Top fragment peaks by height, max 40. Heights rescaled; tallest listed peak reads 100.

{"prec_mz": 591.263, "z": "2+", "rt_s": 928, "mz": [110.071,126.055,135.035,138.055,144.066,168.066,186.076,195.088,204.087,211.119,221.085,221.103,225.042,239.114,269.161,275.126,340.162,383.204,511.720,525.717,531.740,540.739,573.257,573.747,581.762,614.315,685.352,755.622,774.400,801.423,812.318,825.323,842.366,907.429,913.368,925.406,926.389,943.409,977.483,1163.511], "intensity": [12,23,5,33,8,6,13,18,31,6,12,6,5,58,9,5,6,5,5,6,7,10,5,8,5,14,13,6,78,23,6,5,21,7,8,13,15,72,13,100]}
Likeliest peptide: THTSDEQNHL
Reliability: high
Elemental formula: C47H72N16O20
Calculated mass: 1180.5109 Da
Intensity explained: 36%
Backbone bonds with an ion: 6 of 9
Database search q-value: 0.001
Observed mass: 1180.511 Da
Order not shown by the fragments: S4-Q7
What each peak is:
mz,ion
943.409,y8
239.114,b2
842.366,y7
926.389,y8-NH3
925.406,y8-H2O
110.071,imm(H)
540.739,y9²⁺
269.161,y2
913.368,b8
531.740,y9-H2O²⁺
525.717,b9²⁺
211.119,a2
340.162,b3
221.103,b2-H2O
383.204,y3

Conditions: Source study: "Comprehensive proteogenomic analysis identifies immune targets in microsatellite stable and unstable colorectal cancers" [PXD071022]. The sample derives from Homo sapiens. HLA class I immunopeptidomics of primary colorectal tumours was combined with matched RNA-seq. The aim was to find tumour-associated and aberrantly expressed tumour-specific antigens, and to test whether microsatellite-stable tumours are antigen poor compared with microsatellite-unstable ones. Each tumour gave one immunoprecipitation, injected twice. Sample details: material: primary tumor tissue (colon); clinical group: colorectal adenocarcinoma; extract: HLA class I peptides (W6/32 immunoprecipitation). Proteolytic digestion was not part of the sample preparation. Recorded on Orbitrap Ascend.